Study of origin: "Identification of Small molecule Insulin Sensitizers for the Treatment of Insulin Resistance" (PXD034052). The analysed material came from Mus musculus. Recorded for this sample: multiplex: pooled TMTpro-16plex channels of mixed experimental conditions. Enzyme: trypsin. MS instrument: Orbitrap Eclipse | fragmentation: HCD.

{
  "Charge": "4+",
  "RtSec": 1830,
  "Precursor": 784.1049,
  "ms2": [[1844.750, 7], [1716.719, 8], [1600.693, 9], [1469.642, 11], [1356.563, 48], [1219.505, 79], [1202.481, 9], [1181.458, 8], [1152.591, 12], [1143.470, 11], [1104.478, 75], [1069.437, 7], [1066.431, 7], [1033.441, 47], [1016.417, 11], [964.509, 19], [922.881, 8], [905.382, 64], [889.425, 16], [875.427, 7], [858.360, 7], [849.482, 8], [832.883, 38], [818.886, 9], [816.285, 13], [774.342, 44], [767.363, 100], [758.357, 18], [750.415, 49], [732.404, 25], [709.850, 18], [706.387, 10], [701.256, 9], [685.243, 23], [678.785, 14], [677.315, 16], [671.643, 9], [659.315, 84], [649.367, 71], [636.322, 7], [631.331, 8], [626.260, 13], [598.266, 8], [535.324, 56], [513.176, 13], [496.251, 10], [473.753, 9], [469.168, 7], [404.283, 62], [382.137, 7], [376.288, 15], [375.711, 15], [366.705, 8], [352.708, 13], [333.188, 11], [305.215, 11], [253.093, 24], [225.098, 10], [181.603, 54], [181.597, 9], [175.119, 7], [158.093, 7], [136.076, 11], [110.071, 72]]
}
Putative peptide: (tmtpro)-VMNTVDTSHEDMIHDAQMDYYGTR, confident
Modified residues: a TMTpro tag on the N-terminus
Calculated monoisotopic mass: 3132.3912 Da
Backbone bonds with an ion: 21 of 23
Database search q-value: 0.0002
Protein: Protein SEC13 homolog (Sec13, Q9D1M0)
Position in protein: 4-27
Species: Mus musculus
Fragment matches:
| m/z | ion |
|---|---|
| 175.119 | y1 |
| 333.188 | y3 |
| 496.251 | y4 |
| 659.315 | y5 |
| 774.342 | y6 |
| 905.382 | y7 |
| 1033.441 | y8 |
| 1104.478 | y9 |
| 1219.505 | y10 |
| 1356.563 | y11 |
| 678.785 | y11^2 |
| 1469.642 | y12 |
| 1600.693 | y13 |
| 858.360 | y14^2 |
| 1844.750 | y15 |
| 922.881 | y15^2 |
| 404.283 | b1 |
| 535.324 | b2 |
| 649.367 | b3 |
| 750.415 | b4 |
| 849.482 | b5 |
| 964.509 | b6 |
| 1152.591 | b8 |
| 709.850 | b10^2 |
| 767.363 | b11^2 |
| 832.883 | b12^2 |
| 889.425 | b13^2 |
| 677.315 | b15^3 |
| 158.093 | y1-NH3 |
| 1016.417 | y8-NH3 |
| 1202.481 | y10-NH3 |
| 732.404 | b4-H2O |
| 636.322 | b9-H2O^2 |
| 758.357 | b11-H2O^2 |
| 376.288 | a1 |
| 225.098 | int SH |
| 253.093 | int HD |
| 382.137 | int HED |
| 469.168 | int SHED |
| 513.176 | int HEDM |
| 110.071 | Imm-H |
| 136.076 | Imm-Y |
| 305.215 | cleaved tag |